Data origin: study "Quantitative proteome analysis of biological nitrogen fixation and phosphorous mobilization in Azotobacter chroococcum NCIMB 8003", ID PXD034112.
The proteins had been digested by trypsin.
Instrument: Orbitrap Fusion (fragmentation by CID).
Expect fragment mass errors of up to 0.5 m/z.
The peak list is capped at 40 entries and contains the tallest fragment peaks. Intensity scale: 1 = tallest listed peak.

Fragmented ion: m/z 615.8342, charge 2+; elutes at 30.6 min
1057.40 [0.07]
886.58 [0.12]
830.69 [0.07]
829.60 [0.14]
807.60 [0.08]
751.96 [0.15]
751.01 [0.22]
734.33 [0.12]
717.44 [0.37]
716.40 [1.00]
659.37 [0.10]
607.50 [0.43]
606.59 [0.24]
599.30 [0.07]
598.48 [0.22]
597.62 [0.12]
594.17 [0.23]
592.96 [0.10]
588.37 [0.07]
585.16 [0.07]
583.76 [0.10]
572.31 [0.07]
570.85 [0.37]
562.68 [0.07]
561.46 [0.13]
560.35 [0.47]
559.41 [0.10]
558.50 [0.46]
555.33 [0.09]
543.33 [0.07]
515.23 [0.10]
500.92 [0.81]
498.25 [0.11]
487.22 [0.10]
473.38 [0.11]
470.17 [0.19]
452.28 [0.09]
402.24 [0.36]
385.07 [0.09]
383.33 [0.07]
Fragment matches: 473.38 (y4), 560.35 (y5), 659.37 (y6), 716.40 (y7), 829.60 (y8), 886.58 (y9), 500.92 (y10²⁺), 558.50 (y11²⁺), 515.23 (b5), 572.31 (b6), 543.33 (y5-NH3), 385.07 (b4-NH3), 498.25 (b5-NH3), 555.33 (b6-NH3), 487.22 (a5), 402.24 (y3 or b4), 561.46 (y5 13C), 717.44 (y7 13C), 830.69 (y8 13C)
Top hit: DDNGIGVSAVRK
Estimated probability: 99%
Modifications: none; Elemental formula: C50H87N17O19; Monoisotopic mass: 1229.6364 Da; Mass error: +14.2 ppm; Backbone bonds with an ion: 8 of 11; Stretches of unproven order: A9-K12